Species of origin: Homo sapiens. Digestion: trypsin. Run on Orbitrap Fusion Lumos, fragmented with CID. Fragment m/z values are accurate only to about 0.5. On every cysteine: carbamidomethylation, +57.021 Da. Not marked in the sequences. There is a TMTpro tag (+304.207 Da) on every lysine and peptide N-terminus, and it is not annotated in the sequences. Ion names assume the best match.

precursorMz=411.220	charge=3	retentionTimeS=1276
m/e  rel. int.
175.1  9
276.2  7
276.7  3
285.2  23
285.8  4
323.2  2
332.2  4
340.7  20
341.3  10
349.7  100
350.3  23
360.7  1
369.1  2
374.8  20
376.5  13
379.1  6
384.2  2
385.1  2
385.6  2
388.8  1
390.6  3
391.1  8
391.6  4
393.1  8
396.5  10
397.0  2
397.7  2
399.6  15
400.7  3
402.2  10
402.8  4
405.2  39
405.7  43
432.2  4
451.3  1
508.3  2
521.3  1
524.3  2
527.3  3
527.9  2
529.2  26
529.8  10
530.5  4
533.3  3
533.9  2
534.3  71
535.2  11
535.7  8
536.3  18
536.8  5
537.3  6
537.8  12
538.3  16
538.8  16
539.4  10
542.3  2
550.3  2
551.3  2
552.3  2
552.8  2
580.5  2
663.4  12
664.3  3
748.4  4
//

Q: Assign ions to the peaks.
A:
y1	175.1
y4++	285.2
y5-H2O++	340.7
y5++	349.7
p-H2O+++	405.7
y3	432.2
b6++	529.2
b2	534.3
b2 13C	535.2
b3	663.4
b3 13C	664.3

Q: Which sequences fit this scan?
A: NDEHTRR
Confidence: almost certain
Alternatives: none close

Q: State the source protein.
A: Transforming protein RhoA (RHOA, P61586), residues 123 to 129.